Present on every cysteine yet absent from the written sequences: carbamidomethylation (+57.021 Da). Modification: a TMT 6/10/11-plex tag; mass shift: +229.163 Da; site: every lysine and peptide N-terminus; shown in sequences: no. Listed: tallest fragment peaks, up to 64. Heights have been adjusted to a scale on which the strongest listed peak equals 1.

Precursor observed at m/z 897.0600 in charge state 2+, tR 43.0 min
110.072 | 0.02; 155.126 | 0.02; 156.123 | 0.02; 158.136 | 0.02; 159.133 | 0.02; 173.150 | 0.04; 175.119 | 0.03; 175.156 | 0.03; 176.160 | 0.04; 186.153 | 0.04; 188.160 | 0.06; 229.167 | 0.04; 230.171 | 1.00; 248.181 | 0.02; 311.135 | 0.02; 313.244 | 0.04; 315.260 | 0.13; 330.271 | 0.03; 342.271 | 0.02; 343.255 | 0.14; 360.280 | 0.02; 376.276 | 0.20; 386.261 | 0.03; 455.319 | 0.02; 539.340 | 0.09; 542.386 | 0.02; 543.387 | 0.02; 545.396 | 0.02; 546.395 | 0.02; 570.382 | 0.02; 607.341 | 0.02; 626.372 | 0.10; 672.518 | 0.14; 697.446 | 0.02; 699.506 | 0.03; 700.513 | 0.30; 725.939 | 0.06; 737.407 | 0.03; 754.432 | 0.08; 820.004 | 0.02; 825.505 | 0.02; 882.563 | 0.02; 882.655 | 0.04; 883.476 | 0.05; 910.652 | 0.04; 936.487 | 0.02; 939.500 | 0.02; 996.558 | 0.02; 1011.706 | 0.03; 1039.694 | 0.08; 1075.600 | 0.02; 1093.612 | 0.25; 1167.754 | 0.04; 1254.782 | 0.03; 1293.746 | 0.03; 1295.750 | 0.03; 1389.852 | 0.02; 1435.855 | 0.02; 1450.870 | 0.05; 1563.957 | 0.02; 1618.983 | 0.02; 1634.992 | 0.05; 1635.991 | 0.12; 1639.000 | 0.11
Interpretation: IKPVLM(+15.99)M(+15.99)NK
ID confidence: probable
Mods: oxidation on M6 and oxidation on M7
Molecular formula: C72[13C]12H148N15[15N]3O19S2
Theoretical neutral mass: 1792.0923 Da
Error: +7.3 ppm
Backbone bonds with an ion: 4 of 8
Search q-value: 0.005
Protein match: Elongation factor 2 (Eef2, P58252)
Protein's organism: Mus musculus
Peaks accounted for:
ion	m/z
a1	315.260
b1	343.255
y1	376.276
b6-NH3²⁺	570.382
a2	672.518
b2	700.513
y8²⁺	725.939
y6	996.558
y7	1093.612
y8	1450.870

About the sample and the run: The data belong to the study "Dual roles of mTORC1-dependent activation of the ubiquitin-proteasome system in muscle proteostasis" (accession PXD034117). Organism: Mus musculus. Recorded for this sample: material: skeletal muscle. Digestion enzyme: trypsin. Instrument of acquisition: Q Exactive HF.